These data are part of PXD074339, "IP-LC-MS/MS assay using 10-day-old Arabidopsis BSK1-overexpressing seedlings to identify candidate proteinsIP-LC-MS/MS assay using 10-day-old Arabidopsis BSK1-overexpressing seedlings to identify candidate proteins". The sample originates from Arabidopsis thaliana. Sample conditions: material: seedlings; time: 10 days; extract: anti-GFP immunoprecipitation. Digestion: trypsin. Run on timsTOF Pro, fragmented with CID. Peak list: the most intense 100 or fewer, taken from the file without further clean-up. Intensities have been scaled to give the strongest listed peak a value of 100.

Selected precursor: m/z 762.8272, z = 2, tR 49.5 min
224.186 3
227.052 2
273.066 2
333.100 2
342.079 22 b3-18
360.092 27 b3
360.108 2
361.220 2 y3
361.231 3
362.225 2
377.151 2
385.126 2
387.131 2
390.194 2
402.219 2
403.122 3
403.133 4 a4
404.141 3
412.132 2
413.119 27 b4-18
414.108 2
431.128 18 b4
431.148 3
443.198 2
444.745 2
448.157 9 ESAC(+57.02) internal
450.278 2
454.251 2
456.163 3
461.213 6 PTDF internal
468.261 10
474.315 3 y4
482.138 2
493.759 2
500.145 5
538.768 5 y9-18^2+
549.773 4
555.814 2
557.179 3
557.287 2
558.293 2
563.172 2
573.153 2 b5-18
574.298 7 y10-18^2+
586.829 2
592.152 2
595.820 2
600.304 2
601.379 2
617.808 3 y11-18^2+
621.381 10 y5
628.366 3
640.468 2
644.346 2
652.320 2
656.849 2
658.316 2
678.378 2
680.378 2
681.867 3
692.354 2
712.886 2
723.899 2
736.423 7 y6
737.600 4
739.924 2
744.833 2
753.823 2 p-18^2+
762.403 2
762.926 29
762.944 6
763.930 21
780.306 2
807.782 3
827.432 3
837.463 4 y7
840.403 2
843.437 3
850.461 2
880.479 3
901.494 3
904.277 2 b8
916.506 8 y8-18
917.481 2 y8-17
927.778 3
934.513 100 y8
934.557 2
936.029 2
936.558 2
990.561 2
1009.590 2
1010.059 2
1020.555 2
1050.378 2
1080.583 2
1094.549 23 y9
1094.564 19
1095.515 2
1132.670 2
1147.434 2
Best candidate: C(+39.99)ESAC(+57.02)PTDFLSVR
Estimated confidence: about even, 40%